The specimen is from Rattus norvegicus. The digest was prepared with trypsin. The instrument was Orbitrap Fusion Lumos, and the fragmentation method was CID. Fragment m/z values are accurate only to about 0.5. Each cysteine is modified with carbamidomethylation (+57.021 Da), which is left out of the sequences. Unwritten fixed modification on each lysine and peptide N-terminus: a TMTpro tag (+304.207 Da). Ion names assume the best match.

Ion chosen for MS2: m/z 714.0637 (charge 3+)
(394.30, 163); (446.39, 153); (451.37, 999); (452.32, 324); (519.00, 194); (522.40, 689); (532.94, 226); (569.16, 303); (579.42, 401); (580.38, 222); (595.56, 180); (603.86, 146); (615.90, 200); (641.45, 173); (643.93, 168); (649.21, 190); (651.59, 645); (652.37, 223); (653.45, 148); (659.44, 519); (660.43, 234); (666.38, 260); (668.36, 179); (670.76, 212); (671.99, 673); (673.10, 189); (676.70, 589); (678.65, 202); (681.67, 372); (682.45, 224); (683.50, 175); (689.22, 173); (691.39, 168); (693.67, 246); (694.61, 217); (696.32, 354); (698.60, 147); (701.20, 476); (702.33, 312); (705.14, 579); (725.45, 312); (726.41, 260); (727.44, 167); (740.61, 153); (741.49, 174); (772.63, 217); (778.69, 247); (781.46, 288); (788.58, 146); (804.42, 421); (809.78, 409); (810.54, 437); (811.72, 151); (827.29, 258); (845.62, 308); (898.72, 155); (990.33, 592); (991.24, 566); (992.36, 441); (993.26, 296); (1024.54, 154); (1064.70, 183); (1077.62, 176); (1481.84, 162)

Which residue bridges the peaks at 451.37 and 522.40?
It works out to 71.03, which fits alanine (A) (residue mass 71.04).

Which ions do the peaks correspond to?
y1 = 451.37, y2 = 522.40, y3 = 659.44, y4 = 772.63, y8 2+ = 615.90, y11 2+ = 788.58, b6 = 1024.54, b10 = 1481.84, b10 2+ = 741.49, b11 2+ = 809.78, b12 2+ = 845.62, y3-H2O = 641.45, a4 = 781.46, y9 2+ or a3 = 666.38, y1 isotope = 452.32, y3 isotope = 660.43

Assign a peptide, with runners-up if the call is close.
1. LFEDTNLCAIHAK (99%)

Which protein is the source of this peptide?
Histone H3.1 (Q6LED0), residues 104 to 116 (shared; other genes: 9).